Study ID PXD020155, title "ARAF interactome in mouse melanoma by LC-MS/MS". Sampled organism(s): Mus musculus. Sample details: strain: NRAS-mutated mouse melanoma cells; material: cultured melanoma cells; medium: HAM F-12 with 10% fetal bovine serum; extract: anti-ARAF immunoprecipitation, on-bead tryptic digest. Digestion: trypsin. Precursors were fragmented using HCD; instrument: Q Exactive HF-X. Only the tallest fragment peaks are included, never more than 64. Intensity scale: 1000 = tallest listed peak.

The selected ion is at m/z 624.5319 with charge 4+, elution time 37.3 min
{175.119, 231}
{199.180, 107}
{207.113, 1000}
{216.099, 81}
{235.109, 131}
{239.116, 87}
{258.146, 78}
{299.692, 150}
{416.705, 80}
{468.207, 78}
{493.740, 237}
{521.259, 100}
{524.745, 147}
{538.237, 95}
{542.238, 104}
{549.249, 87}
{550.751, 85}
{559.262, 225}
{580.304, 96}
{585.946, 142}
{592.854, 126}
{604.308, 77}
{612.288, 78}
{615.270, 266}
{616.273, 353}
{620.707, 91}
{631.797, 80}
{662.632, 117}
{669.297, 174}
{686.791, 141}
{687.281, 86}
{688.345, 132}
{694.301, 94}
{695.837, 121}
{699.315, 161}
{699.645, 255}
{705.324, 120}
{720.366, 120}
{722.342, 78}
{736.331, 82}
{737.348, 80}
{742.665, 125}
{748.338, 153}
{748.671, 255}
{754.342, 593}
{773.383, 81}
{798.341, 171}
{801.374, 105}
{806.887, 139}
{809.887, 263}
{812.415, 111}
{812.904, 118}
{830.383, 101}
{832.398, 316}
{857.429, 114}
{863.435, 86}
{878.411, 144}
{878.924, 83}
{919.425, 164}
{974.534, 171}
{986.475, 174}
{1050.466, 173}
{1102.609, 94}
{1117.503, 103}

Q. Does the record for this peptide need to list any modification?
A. No, there is none to report.

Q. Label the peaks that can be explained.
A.
y1: 175.119
y7: 974.534
y9++: 580.304
y11++: 688.345
y13+++: 521.259
y14++: 809.887
y15++: 878.411
y15+++: 585.946
y17+++: 662.632
y18+++: 705.324
y19+++: 754.342
b2: 235.109
y12-NH3++: 737.348
y14-NH3++: 801.374
a2: 207.113

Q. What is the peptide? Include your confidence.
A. SFFQDDHGADSENAENRPFRR (0.99)

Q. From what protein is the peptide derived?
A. Proline-rich coiled-coil 2B (Prrc2b, F8WHT3), residues 1291 to 1311.